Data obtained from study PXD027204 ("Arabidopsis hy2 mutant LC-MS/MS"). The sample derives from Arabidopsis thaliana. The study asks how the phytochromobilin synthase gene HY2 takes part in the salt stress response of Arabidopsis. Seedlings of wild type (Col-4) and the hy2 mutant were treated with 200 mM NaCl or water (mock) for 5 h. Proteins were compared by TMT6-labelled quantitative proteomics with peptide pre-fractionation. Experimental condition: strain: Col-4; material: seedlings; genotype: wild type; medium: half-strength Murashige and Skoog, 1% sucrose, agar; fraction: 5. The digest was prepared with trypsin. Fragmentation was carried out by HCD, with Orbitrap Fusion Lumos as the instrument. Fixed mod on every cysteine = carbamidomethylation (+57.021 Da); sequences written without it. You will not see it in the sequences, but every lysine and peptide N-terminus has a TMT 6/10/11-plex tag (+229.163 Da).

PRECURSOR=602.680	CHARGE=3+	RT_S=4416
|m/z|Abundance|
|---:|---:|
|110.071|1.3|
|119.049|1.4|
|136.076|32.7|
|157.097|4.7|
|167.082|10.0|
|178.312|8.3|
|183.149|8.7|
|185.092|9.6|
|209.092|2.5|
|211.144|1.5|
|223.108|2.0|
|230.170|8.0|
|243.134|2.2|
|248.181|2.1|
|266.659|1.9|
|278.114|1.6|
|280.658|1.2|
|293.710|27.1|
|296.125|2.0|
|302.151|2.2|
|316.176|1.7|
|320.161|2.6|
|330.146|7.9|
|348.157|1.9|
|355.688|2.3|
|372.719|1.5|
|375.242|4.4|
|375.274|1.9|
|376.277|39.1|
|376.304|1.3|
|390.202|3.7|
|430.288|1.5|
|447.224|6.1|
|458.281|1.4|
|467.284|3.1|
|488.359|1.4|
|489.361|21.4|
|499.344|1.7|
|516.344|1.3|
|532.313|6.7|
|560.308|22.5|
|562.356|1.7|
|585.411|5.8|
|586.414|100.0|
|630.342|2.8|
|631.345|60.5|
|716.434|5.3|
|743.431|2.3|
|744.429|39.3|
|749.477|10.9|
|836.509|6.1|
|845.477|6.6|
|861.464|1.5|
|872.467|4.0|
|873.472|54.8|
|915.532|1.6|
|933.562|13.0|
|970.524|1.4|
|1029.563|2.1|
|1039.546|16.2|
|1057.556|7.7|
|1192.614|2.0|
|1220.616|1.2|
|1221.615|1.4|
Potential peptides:
- CGIAIEPSYPIK	near certain
Molecular formula: C77[13C]8H138N16[15N]2O22S; Calculated monoisotopic mass: 1805.0163 Da; Matched intensity: 89%; Neutral mass: 1805.018 Da
Peak identities: 136.08 -> imm Y, 157.10 -> PS-CO internal, 167.08 -> PS-H2O internal, 183.15 -> PI-CO internal, 185.09 -> PS internal, 211.14 -> PI internal, 230.17 -> tag ion, 243.13 -> IE internal, 293.71 -> y(3)++, 330.15 -> PSY-H2O internal, 348.16 -> PSY internal, 375.24 -> y(4)++, 376.28 -> y(1)+, 390.20 -> b(1)+, 447.22 -> b(2)+, 458.28 -> y(6)-H2O++, 467.28 -> y(6)++, 489.36 -> y(2)+, 532.31 -> a(3)+, 560.31 -> b(3)+, 586.41 -> y(3)+, 631.35 -> b(4)+, 716.43 -> a(5)+, 744.43 -> b(5)+, 749.48 -> y(4)+, 836.51 -> y(5)+, 845.48 -> a(6)+, 873.47 -> b(6)+, 933.56 -> y(6)+, 970.52 -> b(7)+, 1029.56 -> a(8)+, 1039.55 -> b(8)-H2O+, 1057.56 -> b(8)+, 1220.62 -> b(9)+, 1221.62 -> b(9)+ isotope